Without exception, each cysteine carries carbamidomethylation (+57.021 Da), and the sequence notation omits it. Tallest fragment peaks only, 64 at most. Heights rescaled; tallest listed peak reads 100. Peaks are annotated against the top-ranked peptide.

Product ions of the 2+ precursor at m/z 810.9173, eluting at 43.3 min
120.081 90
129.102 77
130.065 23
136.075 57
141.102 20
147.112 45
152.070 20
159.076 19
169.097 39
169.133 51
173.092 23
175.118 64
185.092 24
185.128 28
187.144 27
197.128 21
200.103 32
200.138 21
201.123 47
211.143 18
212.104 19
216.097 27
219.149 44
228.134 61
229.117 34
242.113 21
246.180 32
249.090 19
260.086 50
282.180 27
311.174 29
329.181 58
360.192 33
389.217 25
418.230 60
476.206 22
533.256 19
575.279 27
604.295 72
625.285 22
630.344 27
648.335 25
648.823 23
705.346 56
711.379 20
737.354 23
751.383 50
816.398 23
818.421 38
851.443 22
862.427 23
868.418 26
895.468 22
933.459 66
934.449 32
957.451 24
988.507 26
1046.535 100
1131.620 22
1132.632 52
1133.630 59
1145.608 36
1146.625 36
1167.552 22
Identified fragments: 129.10 (y1-H2O) | 147.11 (y1) | 200.14 (a2) | 228.13 (b2) | 246.18 (y2) | 311.17 (b3-H2O) | 329.18 (b3) | 360.19 (M[Oxidation]VL internal) | 418.23 (y4) | 533.26 (y5) | 575.28 (b5) | 604.30 (y6) | 705.35 (y7) | 818.42 (y8) | 933.46 (y9) | 1046.54 (y10) | 1145.61 (y11)
Possible identities:
1. LNTM[Oxidation]VLDLTADGDVK	fairly high
Mass error: +7.7 ppm | Intensity explained: 36% | Protein: Pyridine nucleotide-disulfide oxidoreductase (HMP0721_2297, E6MJW2) | Position in protein: 80-94 | Measured neutral mass: 1619.820 Da

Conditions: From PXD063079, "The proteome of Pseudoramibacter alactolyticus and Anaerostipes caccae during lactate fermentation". The study's record names Anaerostipes caccae and Pseudoramibacter alactolyticus. Recorded for this sample: material: cells; time: mid-exponential phase. The digest was prepared with trypsin. These are HCD spectra acquired on Q Exactive.